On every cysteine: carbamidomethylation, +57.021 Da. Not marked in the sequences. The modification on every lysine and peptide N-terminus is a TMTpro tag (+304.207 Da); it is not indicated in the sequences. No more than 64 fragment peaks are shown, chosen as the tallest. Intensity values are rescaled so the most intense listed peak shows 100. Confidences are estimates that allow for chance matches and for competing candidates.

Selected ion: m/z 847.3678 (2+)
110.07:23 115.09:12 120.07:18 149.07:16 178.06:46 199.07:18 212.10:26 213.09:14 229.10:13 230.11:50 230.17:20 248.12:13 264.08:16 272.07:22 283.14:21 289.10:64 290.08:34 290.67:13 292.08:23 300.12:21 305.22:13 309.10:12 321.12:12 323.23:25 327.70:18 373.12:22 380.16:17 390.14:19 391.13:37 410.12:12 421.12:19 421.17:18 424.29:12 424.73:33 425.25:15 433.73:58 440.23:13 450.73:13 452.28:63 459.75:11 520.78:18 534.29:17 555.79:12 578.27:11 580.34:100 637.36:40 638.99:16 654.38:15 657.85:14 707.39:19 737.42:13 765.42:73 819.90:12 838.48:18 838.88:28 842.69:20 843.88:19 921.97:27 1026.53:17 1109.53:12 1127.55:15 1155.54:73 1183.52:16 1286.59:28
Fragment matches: 120.07 y1; 248.12 y2; 452.28 b1; 580.34 b2; 637.36 b3; 765.42 b4; 1155.54 b7; 1286.59 b8; 230.11 y2-H2O; 390.14 y3-H2O; 391.13 y3-NH3; 424.29 a1; 737.42 a4; 1127.55 a7; 421.12 internal CEM
Possible sequences:
1) FQGQTCEMCQT 0.99
Modifications: only the fixed ones | Formula: C62[13C]7H109N17[15N]2O24S3 | Calculated monoisotopic mass: 1692.7231 Da | Mass error: -1.2 ppm | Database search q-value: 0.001 | Organism: Homo sapiens | Neutral mass: 1692.721 Da | Termini: one end was not made by the enzyme | Stretches of unproven order: T5-E7

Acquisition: The sample was taken from Homo sapiens. Conditions of this sample: run type: fraction series; material: spinal cord tissue; extract: high-pH reversed-phase peptide fraction; fraction: 57. Protein digestion was performed with trypsin. Fragmentation by HCD; spectra measured on Orbitrap Astral.